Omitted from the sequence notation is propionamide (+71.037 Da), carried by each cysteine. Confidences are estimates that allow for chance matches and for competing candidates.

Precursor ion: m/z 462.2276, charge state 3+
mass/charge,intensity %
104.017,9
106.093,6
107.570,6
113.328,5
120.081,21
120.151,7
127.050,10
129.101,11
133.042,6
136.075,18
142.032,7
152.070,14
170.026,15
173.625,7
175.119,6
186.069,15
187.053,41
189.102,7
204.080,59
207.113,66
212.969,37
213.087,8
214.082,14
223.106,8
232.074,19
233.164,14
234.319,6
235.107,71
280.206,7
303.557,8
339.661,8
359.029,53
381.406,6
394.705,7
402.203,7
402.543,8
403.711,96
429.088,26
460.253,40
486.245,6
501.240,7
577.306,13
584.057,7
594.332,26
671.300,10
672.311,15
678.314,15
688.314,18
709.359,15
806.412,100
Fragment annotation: 594.332 (y4), 709.359 (y5 +D), 806.412 (y6 +P), 403.711 (y6 2+), 460.253 (y7 2+ +L), 577.306 (y9 2+ +SF), 232.074 (b2 +GC), 129.101 (y1-H2O), 394.705 (y6-H2O 2+), 204.080 (a2), 207.113 (int SF-CO), 213.087 (int PD), 235.107 (int SF), 120.081 (imm(F)), 136.075 (imm(Y))
First choice: GCSFLPDQYRK
Confidence: confident, 99%
Modifications: only the fixed ones
Monoisotopic mass: 1383.6605 Da
Precursor mass error: +0.3 ppm
Matched intensity: 56%
From protein: Prosaposin (PSAP, P26779)
Protein positions: 440-450
Taxon: Bos taurus
Neutral mass: 1383.661 Da
Stretches of unproven order: G1-C2, S3-F4, Q8-K11

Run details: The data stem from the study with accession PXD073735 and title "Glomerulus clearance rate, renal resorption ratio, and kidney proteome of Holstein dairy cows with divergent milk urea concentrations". The sample was prepared from Bos taurus. Conditions of this sample: strain: German Holstein; material: kidney cortex and medulla; medium: total mixed ration, 15% crude protein. Enzyme used for proteolysis: trypsin. For these measurements the instrument was Q Exactive HF.